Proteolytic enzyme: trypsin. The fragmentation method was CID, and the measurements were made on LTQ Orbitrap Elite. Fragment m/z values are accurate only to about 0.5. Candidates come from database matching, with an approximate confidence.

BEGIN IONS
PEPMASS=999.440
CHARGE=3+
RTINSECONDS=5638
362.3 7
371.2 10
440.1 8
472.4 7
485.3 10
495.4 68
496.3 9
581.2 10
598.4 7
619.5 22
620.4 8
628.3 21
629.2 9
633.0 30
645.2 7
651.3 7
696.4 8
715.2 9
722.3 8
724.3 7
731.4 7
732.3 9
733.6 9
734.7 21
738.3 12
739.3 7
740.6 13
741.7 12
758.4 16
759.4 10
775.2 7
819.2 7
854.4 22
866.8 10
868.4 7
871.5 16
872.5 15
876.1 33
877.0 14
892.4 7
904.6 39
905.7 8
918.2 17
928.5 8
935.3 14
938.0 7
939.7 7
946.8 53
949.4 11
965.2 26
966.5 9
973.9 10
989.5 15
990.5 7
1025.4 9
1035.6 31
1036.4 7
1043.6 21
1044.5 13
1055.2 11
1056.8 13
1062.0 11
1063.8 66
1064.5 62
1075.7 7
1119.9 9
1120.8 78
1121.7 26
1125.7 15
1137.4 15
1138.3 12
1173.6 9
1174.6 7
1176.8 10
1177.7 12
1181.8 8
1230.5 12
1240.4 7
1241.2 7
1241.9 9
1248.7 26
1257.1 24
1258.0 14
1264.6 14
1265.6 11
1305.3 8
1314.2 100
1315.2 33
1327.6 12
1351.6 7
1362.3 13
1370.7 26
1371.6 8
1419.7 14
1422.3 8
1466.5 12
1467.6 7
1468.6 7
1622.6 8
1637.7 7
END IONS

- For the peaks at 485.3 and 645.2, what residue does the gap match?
  gap=159.9; residue=cysteine (C) with carbamidomethylation; residue mass=160.0

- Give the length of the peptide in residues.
  Peptide length = 25 residues.

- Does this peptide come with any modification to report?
  Yes, carbamidomethylation on C1, carbamidomethylation on C5, carbamidomethylation on C16 and carbamidomethylation on C19.

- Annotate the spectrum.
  {"y3 +QSK": 362.3, "y5 +EK": 619.5, "y6 +I": 732.3, "y7 +C[Carbamidomethyl]": 892.4, "y8 +P": 989.5, "y8^2": 495.4, "y10 +C[Carbamidomethyl]D": 1264.6, "y10^2": 633.0, "y12 +SD": 1466.5, "y18^2": 1063.8, "y20^2 +LL": 1176.8, "b3 +C[Carbamidomethyl]PI": 371.2, "b4 +N": 485.3, "b5 +C[Carbamidomethyl]": 645.2, "b6 +L": 758.4, "b7 +L": 871.5, "b8 +G": 928.5, "b9 +D": 1043.6, "b16^2": 946.8, "y4-H2O": 472.4, "b5-NH3": 628.3, "b7-NH3": 854.4, "b9-H2O": 1025.4, "b10-NH3": 1173.6, "b11-NH3": 1230.5, "b16-H2O^2": 938.0, "y5 13C": 620.4, "b5-NH3 13C": 629.2, "b6 13C": 759.4, "y8 13C": 990.5, "b9 13C": 1044.5, "b10-NH3 13C": 1174.6, "y10 13C": 1265.6, "y12 13C": 1467.6}

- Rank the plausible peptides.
  C[Carbamidomethyl]PINC[Carbamidomethyl]LLGDFGPWSDC[Carbamidomethyl]DPC[Carbamidomethyl]IEKQSK, 99%

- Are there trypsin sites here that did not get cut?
  1 missed, following K22.

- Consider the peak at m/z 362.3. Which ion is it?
  Peak m/z 362.3 -> y3: the last 3 residues (QSK), charge 1+.